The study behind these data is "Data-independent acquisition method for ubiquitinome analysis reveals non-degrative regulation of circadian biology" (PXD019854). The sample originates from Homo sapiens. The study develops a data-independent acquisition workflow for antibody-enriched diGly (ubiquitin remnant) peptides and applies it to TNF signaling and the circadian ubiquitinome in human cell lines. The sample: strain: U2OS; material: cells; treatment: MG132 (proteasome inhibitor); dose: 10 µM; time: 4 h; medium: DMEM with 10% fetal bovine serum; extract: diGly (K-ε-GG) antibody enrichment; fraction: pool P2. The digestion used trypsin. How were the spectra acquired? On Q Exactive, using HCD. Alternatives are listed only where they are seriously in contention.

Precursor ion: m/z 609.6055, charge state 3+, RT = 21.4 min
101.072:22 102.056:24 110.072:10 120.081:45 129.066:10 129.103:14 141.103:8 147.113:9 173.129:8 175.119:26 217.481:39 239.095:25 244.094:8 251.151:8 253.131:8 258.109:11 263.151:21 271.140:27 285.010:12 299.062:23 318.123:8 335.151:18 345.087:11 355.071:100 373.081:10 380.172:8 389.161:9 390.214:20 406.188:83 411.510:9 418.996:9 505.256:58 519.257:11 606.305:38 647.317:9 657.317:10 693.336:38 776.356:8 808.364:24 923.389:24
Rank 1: FK(gg)EQEQDDSTVAC(cam)R
Est. probability: 99%
Alternatives: none
Modified residues: a diglycine remnant of ubiquitin on K2 and carbamidomethylation on C13
Molecular formula: C73H115N23O30S
Error: +2.5 ppm
Bond coverage: 12 of 13
Taxon: Homo sapiens
Precursor neutral mass: 1825.795 Da
Interpreted peaks:
101.07: Imm-Q
102.06: Imm-E
120.08: Imm-F
175.12: y1
244.09: internal QD
253.13: y4²⁺
258.11: internal EQ
318.12: y2-NH3
335.15: y2
380.17: b5-NH3²⁺
389.16: y3-NH3
390.21: b2
406.19: y3
505.26: y4
519.26: b3
606.31: y5
647.32: b4
693.34: y6
776.36: b5
808.36: y7
923.39: y8